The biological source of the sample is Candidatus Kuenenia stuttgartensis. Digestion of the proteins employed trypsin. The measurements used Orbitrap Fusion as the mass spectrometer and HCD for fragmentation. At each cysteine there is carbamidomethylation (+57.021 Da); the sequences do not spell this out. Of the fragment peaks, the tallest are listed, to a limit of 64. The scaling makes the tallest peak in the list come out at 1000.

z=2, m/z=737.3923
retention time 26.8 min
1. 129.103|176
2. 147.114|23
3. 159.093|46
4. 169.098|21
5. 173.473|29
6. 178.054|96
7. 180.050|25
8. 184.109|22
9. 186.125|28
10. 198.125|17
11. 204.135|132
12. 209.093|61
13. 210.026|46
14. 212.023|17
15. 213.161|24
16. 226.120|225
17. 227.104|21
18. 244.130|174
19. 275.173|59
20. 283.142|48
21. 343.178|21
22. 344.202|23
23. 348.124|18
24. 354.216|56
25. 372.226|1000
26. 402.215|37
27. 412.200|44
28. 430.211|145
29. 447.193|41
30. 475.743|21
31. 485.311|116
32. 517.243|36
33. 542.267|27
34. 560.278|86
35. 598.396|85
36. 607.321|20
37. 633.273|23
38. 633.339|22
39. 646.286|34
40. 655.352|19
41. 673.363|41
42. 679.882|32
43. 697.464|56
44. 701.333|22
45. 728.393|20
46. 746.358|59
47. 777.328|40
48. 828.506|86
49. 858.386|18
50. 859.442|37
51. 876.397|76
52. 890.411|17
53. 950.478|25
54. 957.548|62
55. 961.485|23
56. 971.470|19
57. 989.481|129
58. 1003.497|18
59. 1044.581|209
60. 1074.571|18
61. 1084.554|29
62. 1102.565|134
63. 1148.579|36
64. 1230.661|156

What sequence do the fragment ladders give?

At charge 2+, a precursor m/z of 737.3923 gives a neutral mass of 1472.770 Da.

From the C-terminus, the y series, with water plus one proton (19.018) as its origin:
y1 147.114: +128.096 = K
y2 204.135: +57.021 = G
y3 275.173: +71.038 = A
y4 372.226: +97.053 = P
y5 485.311: +113.085 = L/I
y6 598.396: +113.085 = L/I
y7 697.464: +99.068 = V
y8 828.506: +131.042 = M
y9 957.548: +129.042 = E
y10 1044.581: +87.033 = S
y11 1230.661: +186.080 = W
Intact peptide (MH+) less the final y ion: 243.12 = possibly D + K, or G + W, or R + S (order not shown)

b fragments, read from the N-terminus, starting with one proton (1.007):
b2 244.130: +243.123 = possibly D + K, or R + S (order not shown)
b3 430.211: +186.081 = W
b4 517.243: +87.032 = S
b5 646.286: +129.043 = E
b6 777.328: +131.042 = M
b7 876.397: +99.069 = V
b8 989.481: +113.084 = L/I
b9 1102.565: +113.084 = L/I

Result: [243.123]WSEMVLLPAGK, incomplete where a mass is shown. Leu and Ile weigh the same, so both are written L.

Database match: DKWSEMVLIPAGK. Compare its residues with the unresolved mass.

DK accounts for the 243.123 gap (calc. 243.122).
Its calculated mass is 1472.770 Da, and the precursor gives 1472.770.

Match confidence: 99%
Fragment assignments: {"y1-H2O": 129.10, "y1": 147.11, "immonium W": 159.09, "internal PA": 169.10, "y2-H2O": 186.13, "y2": 204.14, "internal VL": 213.16, "b2-H2O": 226.12, "b2-NH3": 227.10, "b2": 244.13, "y3": 275.17, "internal MVL": 344.20, "internal SEM": 348.12, "y4-H2O": 354.22, "y4": 372.23, "a3": 402.22, "b3-H2O": 412.20, "b3": 430.21, "internal SEMV": 447.19, "y5": 485.31, "b4": 517.24, "y6": 598.40, "y11-NH3²⁺": 607.32, "b5": 646.29, "y12²⁺": 679.88, "y7": 697.46, "precursor-H2O²⁺": 728.39, "b6": 777.33, "y8": 828.51, "b7-H2O": 858.39, "b7": 876.40, "y9": 957.55, "a8": 961.49, "b8-H2O": 971.47, "b8": 989.48, "y10": 1044.58, "a9": 1074.57, "b9-H2O": 1084.55, "b9": 1102.57, "y11": 1230.66}